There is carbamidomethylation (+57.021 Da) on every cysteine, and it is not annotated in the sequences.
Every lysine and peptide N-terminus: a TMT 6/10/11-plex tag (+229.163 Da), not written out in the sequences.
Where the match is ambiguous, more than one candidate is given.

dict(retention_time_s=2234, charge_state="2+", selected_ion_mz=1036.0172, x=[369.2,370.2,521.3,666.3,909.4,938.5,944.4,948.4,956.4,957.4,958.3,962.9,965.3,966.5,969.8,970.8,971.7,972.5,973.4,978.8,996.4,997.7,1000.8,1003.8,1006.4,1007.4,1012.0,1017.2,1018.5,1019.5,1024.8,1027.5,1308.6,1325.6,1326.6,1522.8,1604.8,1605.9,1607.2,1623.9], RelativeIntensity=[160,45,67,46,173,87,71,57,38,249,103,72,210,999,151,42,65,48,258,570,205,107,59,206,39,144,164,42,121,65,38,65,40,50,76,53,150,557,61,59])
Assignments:
y3	369.2
b2	521.3
b10	1325.6
y9-H3PO4	948.4
b3-H2O	666.3
b7-H2O	1007.4
b10-NH3	1308.6
b13-H3PO4	1604.8
a7	997.7
y3 isotope	370.2
Proposed peptides:
1. YQYGGLNSGRPVT(ph)PPR 0.85
2. something unlisted 0.15
Mods: phosphorylation on T13; Chemical formula: C86[13C]4H141N25[15N]O28P; Calculated mass: 2070.0251 Da; Error: -2.5 ppm; Matched intensity: 15%; From protein: Serine/threonine-protein phosphatase PP1-beta catalytic subunit (PPP1CB, P62140); Residues: 304-319; Precursor neutral mass: 2070.020 Da; Residues the ladder does not order: Y1-Q2, Y3-R10, P11-T13, P14-R16

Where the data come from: Species sampled: Homo sapiens. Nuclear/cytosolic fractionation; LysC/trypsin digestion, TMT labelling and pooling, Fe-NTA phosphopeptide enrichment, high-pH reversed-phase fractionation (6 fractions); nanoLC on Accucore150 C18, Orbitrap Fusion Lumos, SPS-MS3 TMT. The sample: strain: HEK293T; material: cells; extract: phosphopeptide enrichment (Fe-NTA); fraction: 5. Proteins were subjected to digestion with trypsin. MS/MS on Orbitrap Fusion Lumos, fragmentation by CID. MS2 resolution: low (0.5 m/z tolerance).